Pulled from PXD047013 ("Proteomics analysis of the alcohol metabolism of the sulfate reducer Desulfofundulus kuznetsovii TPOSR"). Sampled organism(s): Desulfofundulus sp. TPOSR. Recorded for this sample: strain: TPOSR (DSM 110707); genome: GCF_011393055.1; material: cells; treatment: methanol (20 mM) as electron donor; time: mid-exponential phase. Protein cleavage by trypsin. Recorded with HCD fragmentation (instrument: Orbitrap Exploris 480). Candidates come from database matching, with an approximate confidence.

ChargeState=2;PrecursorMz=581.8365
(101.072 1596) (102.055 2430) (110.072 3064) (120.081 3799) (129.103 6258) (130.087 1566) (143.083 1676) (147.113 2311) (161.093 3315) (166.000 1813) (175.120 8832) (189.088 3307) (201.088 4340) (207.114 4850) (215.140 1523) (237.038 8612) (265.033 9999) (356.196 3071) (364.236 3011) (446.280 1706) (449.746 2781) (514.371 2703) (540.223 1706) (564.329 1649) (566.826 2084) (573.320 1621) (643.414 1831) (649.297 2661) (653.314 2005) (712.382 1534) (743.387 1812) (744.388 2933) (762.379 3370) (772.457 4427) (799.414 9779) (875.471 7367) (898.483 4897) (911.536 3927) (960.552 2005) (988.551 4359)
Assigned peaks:
- 102.055: Imm-E
- 120.081: Imm-F
- 175.120: y1
- 207.114: a2
- 514.371: y4
- 573.320: precursor-NH3++
- 643.414: y5
- 649.297: b5
- 762.379: b6
- 772.457: y6
- 875.471: b7
- 911.536: y7-NH3
- 960.552: a8
- 988.551: b8
Call: SFREEILIR (confidence 0.99)
Modified residues: none
Elemental formula: C52H87N15O15
Calculated mass: 1161.6506 Da
Mass error: +6.7 ppm
Share of listed intensity explained: 38%
Backbone bonds with an ion: 6 of 8
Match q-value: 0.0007
Observed mass: 1161.658 Da
Residues whose order the peaks leave open: S1-R3